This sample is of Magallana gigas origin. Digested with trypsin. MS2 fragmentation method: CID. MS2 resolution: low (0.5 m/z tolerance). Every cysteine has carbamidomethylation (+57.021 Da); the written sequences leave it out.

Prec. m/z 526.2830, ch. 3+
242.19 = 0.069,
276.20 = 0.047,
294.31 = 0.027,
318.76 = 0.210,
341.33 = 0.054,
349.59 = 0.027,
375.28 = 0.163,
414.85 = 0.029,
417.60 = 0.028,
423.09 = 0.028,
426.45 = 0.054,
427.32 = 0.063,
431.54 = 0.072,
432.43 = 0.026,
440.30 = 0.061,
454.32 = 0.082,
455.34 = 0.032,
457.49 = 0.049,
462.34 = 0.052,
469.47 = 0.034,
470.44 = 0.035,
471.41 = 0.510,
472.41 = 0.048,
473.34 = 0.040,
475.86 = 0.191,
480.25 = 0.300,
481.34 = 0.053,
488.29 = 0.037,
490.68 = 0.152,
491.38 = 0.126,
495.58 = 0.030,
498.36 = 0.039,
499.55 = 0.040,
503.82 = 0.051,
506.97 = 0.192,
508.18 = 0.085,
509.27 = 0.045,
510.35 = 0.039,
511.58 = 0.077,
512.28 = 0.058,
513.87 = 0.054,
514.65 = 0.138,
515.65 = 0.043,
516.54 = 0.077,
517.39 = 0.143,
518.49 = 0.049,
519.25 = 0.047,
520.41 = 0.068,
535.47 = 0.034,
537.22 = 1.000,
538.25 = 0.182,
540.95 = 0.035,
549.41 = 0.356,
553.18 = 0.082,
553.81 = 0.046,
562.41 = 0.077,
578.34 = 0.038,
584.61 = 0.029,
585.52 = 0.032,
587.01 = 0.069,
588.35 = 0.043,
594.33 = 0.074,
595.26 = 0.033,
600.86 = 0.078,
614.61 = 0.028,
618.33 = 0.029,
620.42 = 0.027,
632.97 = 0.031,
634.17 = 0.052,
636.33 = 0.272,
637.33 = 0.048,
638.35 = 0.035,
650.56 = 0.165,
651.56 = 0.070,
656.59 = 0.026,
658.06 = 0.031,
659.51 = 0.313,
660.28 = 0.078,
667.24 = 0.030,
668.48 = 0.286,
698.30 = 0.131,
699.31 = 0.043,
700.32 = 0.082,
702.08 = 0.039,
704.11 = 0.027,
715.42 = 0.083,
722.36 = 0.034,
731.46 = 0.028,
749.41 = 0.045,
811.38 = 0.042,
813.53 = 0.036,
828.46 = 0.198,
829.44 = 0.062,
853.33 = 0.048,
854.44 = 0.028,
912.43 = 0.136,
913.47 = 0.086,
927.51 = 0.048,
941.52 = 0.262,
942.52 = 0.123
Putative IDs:
1. KSDIGDVILVGGM[+15.9949]TR, 0.99
Theoretical neutral mass: 1575.8290 Da | Mass error: -1.2 ppm | Bond coverage: 6 of 14 | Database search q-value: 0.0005 | Precursor neutral mass: 1575.827 Da | Order not fixed by the main ion series: K1-V7, G12-M13, T14-R15
Fragment assignments: 537.22 y(5), 471.41 b(9)(2+), 549.41 b(11)(2+), 480.25 y(4), 636.33 y(6), 941.52 b(9), 318.76 y(6)(2+), 828.46 b(8), 538.25 y(5)+i, 375.28 y(7)(2+), 698.30 b(7)-17, 942.52 b(9)+i, 715.42 b(7), 829.44 b(8)+i, 637.33 y(6)+i, 276.20 y(2), 749.41 y(7), 699.31 b(7)-17+i, 618.33 y(6)-18